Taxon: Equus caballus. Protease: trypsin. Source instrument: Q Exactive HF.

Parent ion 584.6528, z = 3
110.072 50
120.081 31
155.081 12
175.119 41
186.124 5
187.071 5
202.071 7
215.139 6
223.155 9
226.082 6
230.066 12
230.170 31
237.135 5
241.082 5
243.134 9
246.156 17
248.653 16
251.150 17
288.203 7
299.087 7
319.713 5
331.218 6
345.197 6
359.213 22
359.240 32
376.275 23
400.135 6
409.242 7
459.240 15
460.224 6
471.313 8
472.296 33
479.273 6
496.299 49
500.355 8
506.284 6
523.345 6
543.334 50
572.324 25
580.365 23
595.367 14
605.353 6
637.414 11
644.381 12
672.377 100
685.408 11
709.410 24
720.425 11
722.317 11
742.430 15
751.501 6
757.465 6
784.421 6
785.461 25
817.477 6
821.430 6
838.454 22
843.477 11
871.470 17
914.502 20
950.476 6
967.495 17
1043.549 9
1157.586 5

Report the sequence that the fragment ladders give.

Neutral precursor mass: 1750.937 Da, from m/z 584.6528 at charge 3+.

The y ions, taken from the C-terminus, build up from water plus a proton (19.018):
y1 175.119: +156.101 = R
y2 246.156: +71.037 = A
y3 359.240: +113.084 = L/I
y4 496.299: +137.059 = H
y5 595.367: +99.068 = V
y6 709.410: +114.043 = N
y7 838.454: +129.044 = E
y8 967.495: +129.041 = E
Remaining mass between the last y ion and MH+: 784.45 = a stretch of undetermined residues

The b series is read from the N-terminus and starts from a proton (1.007):
b1 359.213: +358.206 = E with the terminal +229.16
b2 472.296: +113.083 = L/I
b3 543.334: +71.038 = A
b4 672.377: +129.043 = E
b5 785.461: +113.084 = L/I
b6 914.502: +129.041 = E
b7 1043.549: +129.047 = E
b8 1157.586: +114.037 = N

The peptide (tmt)-ELAELEENVHLAR is the match, with a theoretical mass of 1750.942 Da. The steps do not tell L from I, so the letters chosen there are not shown by the ladders.

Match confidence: secure, 99%
Fragment annotation: b4 = 672.377; b3 = 543.334; immonium H = 110.072; y4 = 496.299; y1 = 175.119; b2 = 472.296; y3 = 359.240; tag ion = 230.170; b5 = 785.461; y6 = 709.410; y7 = 838.454; b1 = 359.213; b6 = 914.502; y2 = 246.156; y8 = 967.495; int. HL = 251.150; y4²⁺ = 248.653; y5 = 595.367; a4 = 644.381; b7 = 1043.549; int. EL = 243.134; int. HL-CO = 223.155; y8-NH3 = 950.476; y4-NH3 = 479.273; a1 = 331.218; y7-NH3 = 821.430; int. EL-CO = 215.139; a5 = 757.465; b8 = 1157.586; int. VH = 237.135